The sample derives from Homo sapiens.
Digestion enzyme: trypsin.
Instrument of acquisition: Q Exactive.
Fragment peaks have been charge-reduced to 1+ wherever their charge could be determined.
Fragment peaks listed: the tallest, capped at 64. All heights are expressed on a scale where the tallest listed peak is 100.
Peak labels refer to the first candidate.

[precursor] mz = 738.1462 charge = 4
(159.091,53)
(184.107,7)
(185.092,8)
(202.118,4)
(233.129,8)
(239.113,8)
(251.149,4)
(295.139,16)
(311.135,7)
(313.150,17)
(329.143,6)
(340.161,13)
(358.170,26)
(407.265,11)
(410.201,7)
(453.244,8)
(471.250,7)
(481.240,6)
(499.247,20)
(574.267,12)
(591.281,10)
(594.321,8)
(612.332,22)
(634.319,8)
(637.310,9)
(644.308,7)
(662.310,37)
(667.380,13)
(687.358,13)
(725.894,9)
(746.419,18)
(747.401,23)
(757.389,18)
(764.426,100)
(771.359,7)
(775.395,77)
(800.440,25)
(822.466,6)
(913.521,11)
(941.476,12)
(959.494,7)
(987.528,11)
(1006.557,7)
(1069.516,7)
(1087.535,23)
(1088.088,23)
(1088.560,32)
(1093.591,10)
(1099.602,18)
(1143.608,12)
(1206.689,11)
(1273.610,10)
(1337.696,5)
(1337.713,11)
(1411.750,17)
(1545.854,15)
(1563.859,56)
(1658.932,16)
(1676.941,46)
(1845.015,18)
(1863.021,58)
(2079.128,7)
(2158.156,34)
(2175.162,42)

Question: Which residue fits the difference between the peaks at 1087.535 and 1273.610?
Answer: A gap of 186.075 fits tryptophan (W), residue mass 186.079.

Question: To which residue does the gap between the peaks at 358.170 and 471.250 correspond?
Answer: Subtraction gives 113.080, which matches the residue mass of leucine or isoleucine (L/I) (113.084).

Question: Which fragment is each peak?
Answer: 358.170: y3, 471.250: y4, 667.380: y6, 764.426: y7, 1006.557: y9, 1143.608: y10, 1337.696: y12, 725.894: y13++, 1563.859: y14, 1676.941: y15, 1863.021: y16, 2175.162: y19, 1088.088: y19++, 591.281: b6, 662.310: b7, 775.395: b8, 959.494: b10, 1087.535: b11, 1273.610: b12, 340.161: y3-H2O, 453.244: y4-H2O, 746.419: y7-H2O, 1545.854: y14-H2O, 1658.932: y15-H2O, 1845.015: y16-H2O, 987.528: y17-NH3++, 2158.156: y19-NH3, 644.308: b7-H2O, 757.389: b8-H2O, 941.476: b10-H2O, 1069.516: b11-H2O, 233.129: a2, 634.319: a7, 747.401: a8, 185.092: int. PS, 239.113: int. HT, 251.149: int. LH, 295.139: int. PSQ-H2O, 313.150: int. PSQ, 329.143: int. PSGS, 407.265: int. LPPV, 499.247: int. PSGSVA, 159.091: Imm-W

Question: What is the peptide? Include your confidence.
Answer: {"YPSGSVALPSQWLLIGHHELPPVLHTT": "near certain, 98%"}

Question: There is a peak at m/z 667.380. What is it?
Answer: The ion y6 accounts for m/z 667.380: the last 6 residues (PVLHTT), charge 1+.

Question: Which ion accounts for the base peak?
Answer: The annotation at m/z 764.426 is y7, which stands for the last 7 residues (PPVLHTT), charge 1+.

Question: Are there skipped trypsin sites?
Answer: No.